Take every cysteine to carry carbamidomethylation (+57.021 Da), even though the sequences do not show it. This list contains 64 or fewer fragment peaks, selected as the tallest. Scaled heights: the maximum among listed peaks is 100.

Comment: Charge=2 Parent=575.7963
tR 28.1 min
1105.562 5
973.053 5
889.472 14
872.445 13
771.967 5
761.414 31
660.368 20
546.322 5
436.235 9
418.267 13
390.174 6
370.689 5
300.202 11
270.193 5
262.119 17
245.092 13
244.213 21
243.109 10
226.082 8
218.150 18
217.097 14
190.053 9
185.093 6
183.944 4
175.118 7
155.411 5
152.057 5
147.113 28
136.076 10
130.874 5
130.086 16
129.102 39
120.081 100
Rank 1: FNQTNQSLAK
Estimated confidence: confident, 99%
Molecular formula: C49H79N15O17 | Calculated monoisotopic mass: 1149.5778 Da | Matched intensity: 73% | Backbone bonds with an ion: 7 of 9 | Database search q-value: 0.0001 | Organism: Entamoeba histolytica
Assignments:
1105.562 5 [unassigned]
973.053 5 [unassigned]
889.472 14 [y8]
872.445 13 [y8-NH3]
771.967 5 [unassigned]
761.414 31 [y7]
660.368 20 [y6]
546.322 5 [y5]
436.235 9 [y8-H2O^2]
418.267 13 [y4]
390.174 6 [b3]
370.689 5 [unassigned]
300.202 11 [unassigned]
270.193 5 [unassigned]
262.119 17 [b2]
245.092 13 [b2-NH3]
244.213 21 [unassigned]
243.109 10 [int. NQ]
226.082 8 [unassigned]
218.150 18 [y2]
217.097 14 [unassigned]
190.053 9 [unassigned]
185.093 6 [unassigned]
183.944 4 [unassigned]
175.118 7 [unassigned]
155.411 5 [unassigned]
152.057 5 [unassigned]
147.113 28 [y1]
136.076 10 [unassigned]
130.874 5 [unassigned]
130.086 16 [y1-NH3]
129.102 39 [y1-H2O]
120.081 100 [immonium F]

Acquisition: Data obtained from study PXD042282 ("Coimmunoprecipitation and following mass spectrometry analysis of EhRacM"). Species sampled: Entamoeba histolytica HM-1:IMSS. Sample details: strain: HM-1:IMSS; material: trophozoites; genotype: HA-EhRacM overexpression; treatment: DSP crosslinking; medium: BIS medium; extract: anti-HA co-immunoprecipitation eluate. The enzyme used for digestion was trypsin. The peptides were measured on Orbitrap Fusion Lumos.